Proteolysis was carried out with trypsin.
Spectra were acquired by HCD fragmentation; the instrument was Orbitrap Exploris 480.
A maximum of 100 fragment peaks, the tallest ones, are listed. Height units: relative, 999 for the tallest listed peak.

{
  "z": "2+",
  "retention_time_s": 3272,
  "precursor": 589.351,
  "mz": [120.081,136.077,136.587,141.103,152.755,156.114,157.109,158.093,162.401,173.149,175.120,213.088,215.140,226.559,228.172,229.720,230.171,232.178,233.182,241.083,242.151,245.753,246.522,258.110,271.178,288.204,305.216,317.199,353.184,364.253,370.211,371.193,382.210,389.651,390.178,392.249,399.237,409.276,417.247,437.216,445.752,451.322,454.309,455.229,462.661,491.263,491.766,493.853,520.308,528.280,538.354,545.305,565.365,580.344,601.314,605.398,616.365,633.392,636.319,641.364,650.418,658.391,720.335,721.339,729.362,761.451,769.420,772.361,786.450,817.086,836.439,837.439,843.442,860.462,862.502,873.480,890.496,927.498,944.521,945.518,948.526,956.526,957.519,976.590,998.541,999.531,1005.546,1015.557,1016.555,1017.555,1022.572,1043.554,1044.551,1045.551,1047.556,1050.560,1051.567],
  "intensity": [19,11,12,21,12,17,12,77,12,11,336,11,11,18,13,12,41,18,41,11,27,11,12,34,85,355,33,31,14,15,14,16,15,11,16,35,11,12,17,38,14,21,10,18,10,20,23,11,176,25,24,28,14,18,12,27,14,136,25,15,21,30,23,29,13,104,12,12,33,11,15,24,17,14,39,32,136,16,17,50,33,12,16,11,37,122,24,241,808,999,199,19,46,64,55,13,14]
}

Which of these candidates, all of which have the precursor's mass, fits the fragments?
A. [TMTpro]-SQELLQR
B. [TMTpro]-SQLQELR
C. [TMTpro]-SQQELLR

Choice B ([TMTpro]-SQLQELR). Matched b and y fragment ions: 5 for A, 11 for B and 7 for C.

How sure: 99%
Assignments: 175.120 -> y1, 288.204 -> y2, 417.247 -> y3, 545.305 -> y4, 658.391 -> y5, 786.450 -> y6, 392.249 -> b1, 520.308 -> b2, 633.392 -> b3, 761.451 -> b4, 890.496 -> b5, 157.109 -> y1-H2O, 158.093 -> y1-NH3, 271.178 -> y2-NH3, 399.237 -> y3-H2O, 528.280 -> y4-NH3, 641.364 -> y5-NH3, 769.420 -> y6-NH3, 616.365 -> b3-NH3, 364.253 -> a1, 605.398 -> a3, 862.502 -> a5, 580.344 -> prec-H2O 2+, 353.184 -> LQE-H2O internal, 370.211 -> QLQ internal, 371.193 -> LQE internal, 305.216 -> whole tag